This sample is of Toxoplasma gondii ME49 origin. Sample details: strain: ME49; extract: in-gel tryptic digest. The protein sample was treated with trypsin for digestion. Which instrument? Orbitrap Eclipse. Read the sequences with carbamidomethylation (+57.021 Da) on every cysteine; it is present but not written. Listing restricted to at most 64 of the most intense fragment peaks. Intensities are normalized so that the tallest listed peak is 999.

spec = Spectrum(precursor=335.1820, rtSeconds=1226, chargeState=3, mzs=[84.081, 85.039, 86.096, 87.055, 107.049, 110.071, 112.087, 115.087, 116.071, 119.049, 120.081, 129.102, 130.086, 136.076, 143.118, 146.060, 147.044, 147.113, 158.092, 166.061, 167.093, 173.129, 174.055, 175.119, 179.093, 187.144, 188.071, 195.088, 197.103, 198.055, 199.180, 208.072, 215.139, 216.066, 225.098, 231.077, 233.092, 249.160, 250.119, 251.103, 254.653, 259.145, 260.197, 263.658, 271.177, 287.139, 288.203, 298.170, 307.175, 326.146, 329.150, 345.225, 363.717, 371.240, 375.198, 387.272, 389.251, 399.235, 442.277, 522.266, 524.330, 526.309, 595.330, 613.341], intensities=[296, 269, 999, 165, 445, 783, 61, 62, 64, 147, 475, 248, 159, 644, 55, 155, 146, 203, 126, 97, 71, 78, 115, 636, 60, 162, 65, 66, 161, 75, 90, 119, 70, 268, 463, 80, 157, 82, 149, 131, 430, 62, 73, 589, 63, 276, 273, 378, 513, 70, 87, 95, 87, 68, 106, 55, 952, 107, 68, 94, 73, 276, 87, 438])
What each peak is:
- y1, 175.119
- y2, 288.203
- y3, 389.251
- y4, 526.309
- y4²⁺, 263.658
- y5, 613.341
- y5²⁺, 307.175
- y6²⁺, 363.717
- y1-NH3, 158.092
- y2-NH3, 271.177
- y3-H2O, 371.240
- y4-H2O²⁺, 254.653
- y5-H2O, 595.330
- y5-H2O²⁺, 298.170
- a1, 87.055
- a2, 250.119
- internal TL-CO, 187.144
- internal SH-CO, 197.103
- internal TL, 215.139
- internal SH, 225.098
- internal SHT, 326.146
- L/I immonium, 86.096
- H immonium, 110.071
- R-NH3 immonium, 112.087
- Y immonium, 136.076
Call: NYLSHTLR
Probability: 99%
Could also be: none in contention
Modified residues: none | Calculated monoisotopic mass: 1002.5247 Da | Mass error: -0.5 ppm | Intensity explained: 62% | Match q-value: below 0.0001 | Protein match: Transmembrane protein (TGME49_245610, S8G007) | Protein positions: 410-417